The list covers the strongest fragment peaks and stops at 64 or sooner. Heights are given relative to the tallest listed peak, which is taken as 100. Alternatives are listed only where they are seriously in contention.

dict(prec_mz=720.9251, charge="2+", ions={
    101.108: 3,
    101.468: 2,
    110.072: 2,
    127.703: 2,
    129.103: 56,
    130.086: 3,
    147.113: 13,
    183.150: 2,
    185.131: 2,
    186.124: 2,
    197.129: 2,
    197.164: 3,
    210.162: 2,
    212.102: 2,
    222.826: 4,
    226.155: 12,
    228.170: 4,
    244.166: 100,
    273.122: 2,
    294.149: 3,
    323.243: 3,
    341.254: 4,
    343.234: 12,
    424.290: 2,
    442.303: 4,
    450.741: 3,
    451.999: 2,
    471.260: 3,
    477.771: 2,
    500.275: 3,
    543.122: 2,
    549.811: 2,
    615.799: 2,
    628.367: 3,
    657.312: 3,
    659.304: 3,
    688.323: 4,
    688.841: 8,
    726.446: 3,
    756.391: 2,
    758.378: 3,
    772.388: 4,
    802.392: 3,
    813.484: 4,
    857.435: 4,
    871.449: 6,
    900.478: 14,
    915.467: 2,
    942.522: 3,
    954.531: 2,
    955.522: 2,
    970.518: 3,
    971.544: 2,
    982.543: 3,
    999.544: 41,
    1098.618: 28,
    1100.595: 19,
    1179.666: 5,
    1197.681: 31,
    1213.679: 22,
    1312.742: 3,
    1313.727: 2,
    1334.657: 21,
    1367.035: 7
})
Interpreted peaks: y1 at 147.113, y2 at 244.166, y3 at 343.234, y7 at 726.446, y8 at 813.484, y9 at 942.522, y11 at 1100.595, y12 at 1213.679, y13 at 1312.742, b2 at 228.170, b3 at 341.254, b4 at 442.303, b6 at 628.367, b9 at 900.478, b9 2+ at 450.741, b10 at 999.544, b10 2+ at 500.275, b11 at 1098.618, b11 2+ at 549.811, b12 at 1197.681, y1-H2O at 129.103, y1-NH3 at 130.086, y2-H2O at 226.155, b2-H2O at 210.162, b3-H2O at 323.243, b4-H2O at 424.290, b12-H2O at 1179.666, a1 at 101.108, int. VP at 197.129, int. SGQ at 273.122
Matches:
  KVLTGESGQVVVPK (prob. 99%)
Modified residues: none; Chemical formula: C64H113N17O20; Error: +0.6 ppm; Explained intensity: 77%; Bonds covered: 12 of 13; Species: Sordaria macrospora; Precursor neutral mass: 1439.836 Da; Stretches of unproven order: G8-Q9

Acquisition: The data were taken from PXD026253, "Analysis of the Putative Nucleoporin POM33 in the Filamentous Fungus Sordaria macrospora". Sample: Sordaria macrospora. The sample: material: mycelium; medium: biomalt maize medium (BMM), liquid; time: 3 days growth; extract: anti-TagRFP-T pulldown, in-gel tryptic digest. Digestion: trypsin. The data come from Q Exactive HF. Processing: isotope clusters collapsed and converted to charge 1; other peaks left as measured.